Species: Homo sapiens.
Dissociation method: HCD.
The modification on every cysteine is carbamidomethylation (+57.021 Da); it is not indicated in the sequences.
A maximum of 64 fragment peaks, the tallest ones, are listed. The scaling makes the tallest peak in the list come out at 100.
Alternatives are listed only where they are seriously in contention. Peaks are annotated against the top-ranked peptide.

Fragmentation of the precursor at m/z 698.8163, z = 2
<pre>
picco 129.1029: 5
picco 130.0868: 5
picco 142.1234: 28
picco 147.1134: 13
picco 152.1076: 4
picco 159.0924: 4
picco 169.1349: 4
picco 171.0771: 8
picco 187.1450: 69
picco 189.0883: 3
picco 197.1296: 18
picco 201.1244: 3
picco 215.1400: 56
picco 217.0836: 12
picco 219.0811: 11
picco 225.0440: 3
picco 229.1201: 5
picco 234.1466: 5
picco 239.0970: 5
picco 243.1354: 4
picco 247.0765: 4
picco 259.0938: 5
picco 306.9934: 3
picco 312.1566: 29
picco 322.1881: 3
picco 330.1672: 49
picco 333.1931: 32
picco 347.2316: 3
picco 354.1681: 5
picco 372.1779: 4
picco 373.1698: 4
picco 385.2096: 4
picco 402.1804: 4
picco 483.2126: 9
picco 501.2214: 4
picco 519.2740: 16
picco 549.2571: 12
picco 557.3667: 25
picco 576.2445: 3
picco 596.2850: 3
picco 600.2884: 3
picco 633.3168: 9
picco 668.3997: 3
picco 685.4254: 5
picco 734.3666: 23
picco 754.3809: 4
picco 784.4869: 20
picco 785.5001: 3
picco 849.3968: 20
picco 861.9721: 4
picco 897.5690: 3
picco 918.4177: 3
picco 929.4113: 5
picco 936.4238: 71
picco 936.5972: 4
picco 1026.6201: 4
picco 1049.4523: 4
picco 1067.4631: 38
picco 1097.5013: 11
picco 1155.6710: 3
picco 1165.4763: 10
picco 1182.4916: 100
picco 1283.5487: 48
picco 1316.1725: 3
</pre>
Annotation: 147.1134 y1; 333.1931 y2; 519.2740 y3; 633.3168 y4; 734.3666 y5; 849.3968 y6; 936.4238 y7; 1067.4631 y8; 1182.4916 y9; 1283.5487 y10; 215.1400 b2; 330.1672 b3; 129.1029 y1-H2O; 130.0868 y1-NH3; 918.4177 y7-H2O; 1049.4523 y8-H2O; 1165.4763 y9-NH3; 197.1296 b2-H2O; 312.1566 b3-H2O; 187.1450 a2; 189.0883 internal-TD-CO; 217.0836 internal-TD; 219.0811 internal-MS; 247.0765 internal-DM; 373.1698 internal-WW; 402.1804 internal-TNW; 159.0924 W immonium
Proposed peptide: ITDMSDTNWWK
Estimated confidence: confident
Mods: none; Calculated mass: 1395.6129 Da; Matched intensity: 74%; Backbone bonds with an ion: 10 of 10; Source protein: Osteoclast-stimulating factor 1 (OSTF1, Q92882); Position in protein: 41-51; Protein's organism: Homo sapiens